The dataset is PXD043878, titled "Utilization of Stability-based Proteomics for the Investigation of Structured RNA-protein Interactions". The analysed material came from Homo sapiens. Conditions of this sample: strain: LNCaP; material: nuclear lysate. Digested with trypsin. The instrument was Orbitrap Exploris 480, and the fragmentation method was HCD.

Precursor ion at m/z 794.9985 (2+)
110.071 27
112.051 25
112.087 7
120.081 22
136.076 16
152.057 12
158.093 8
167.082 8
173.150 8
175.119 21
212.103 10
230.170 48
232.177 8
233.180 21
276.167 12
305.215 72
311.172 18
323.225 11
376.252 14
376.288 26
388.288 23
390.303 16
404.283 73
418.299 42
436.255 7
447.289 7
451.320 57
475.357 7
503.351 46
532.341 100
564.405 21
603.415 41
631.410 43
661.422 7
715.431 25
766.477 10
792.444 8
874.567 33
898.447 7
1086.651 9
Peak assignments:
451.320	y1
564.405	y2
874.567	y5
1086.651	y7
404.283	b1
503.351	b2
715.431	b4
376.288	a1
475.357	a2
311.172	internal PNV
305.215	cleaved tag
Peptide matches:
#1 [TMTpro]-VVPDPNVIK[TMTpro] 99%
Mods: a TMTpro tag on the N-terminus and a TMTpro tag on K9 | Elemental formula: C61[13C]14H127N13[15N]4O19 | Calculated monoisotopic mass: 1587.9845 Da | Share of listed intensity explained: 40% | Bonds covered: 5 of 8 | Order taken from the database: P3-D4, P5-V7